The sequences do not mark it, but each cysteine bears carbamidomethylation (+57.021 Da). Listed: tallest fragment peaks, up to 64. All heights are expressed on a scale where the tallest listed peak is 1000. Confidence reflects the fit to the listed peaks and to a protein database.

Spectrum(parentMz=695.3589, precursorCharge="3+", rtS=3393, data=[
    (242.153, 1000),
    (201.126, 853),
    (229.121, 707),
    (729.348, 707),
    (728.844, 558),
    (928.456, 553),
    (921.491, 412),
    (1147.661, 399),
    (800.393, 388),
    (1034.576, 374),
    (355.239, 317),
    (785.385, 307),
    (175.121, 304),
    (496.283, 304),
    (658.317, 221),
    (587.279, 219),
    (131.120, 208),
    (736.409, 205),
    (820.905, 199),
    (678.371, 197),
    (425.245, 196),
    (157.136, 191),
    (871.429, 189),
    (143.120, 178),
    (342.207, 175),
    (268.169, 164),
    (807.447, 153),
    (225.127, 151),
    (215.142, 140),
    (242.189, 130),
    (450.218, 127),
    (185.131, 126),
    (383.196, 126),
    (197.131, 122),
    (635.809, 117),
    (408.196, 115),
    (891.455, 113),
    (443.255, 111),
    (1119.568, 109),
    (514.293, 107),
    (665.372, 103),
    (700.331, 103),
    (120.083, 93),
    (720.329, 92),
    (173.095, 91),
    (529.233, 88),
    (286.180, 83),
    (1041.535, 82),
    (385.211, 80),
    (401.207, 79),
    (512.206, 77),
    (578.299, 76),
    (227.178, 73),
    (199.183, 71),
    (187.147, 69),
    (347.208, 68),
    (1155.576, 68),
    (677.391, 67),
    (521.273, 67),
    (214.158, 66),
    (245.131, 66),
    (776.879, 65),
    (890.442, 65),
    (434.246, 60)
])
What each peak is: none
Potential peptides: not identified

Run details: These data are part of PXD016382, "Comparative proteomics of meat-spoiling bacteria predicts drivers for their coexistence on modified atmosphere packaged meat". Experimental condition: material: bacterial cells; medium: meat simulation medium; time: exponential growth phase. Proteolysis was carried out with trypsin. Fragmentation by HCD; spectra measured on Q Exactive HF-X.